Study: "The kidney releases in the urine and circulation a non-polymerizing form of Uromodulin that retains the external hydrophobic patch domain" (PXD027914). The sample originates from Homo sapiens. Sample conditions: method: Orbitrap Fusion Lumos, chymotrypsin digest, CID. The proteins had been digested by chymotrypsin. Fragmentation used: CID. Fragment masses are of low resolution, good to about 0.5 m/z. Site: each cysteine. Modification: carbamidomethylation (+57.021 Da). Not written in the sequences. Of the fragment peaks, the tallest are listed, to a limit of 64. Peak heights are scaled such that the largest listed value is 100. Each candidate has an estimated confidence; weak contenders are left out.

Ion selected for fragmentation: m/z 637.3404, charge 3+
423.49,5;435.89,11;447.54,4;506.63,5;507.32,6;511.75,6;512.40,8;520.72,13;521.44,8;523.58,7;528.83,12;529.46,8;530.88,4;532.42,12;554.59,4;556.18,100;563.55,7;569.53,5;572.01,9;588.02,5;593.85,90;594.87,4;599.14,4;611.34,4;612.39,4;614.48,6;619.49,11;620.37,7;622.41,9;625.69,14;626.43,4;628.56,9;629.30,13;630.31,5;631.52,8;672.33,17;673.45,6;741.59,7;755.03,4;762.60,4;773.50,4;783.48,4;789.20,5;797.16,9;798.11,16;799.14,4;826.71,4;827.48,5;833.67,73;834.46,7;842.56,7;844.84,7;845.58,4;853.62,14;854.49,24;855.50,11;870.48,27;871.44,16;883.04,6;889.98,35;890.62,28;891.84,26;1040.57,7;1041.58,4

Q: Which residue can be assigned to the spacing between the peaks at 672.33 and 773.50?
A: The separation is 101.17, consistent with threonine (T) at residue mass 101.05.

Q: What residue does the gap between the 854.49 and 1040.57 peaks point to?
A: A residue mass of 186.08, that of tryptophan (W), matches the observed gap of 186.08.

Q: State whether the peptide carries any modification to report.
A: None.

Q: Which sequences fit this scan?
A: KEELEPKWPTPEKLW (0.99)

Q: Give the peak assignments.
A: y7++ (435.89), b8++ (520.72), y8++ (528.83), b5+ (629.30), b5+ isotope (630.31), y5+ (672.33), y5+ isotope (673.45), y12++ (762.60), y6+ (773.50), b13++ (797.16), b14++ (853.62), b7+ (854.49), b7+ isotope (855.50), y7+ (870.48), y7+ isotope (871.44), b8+ (1040.57), b8+ isotope (1041.58)

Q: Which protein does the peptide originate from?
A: Protein O-linked-mannose beta-1,2-N-acetylglucosaminyltransferase 1 (POMGNT1, Q8WZA1), residues 459 to 473.

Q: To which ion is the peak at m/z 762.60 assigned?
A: The peak at m/z 762.60 belongs to y12++, i.e. the last 12 residues (LEPKWPTPEKLW), charge 2+.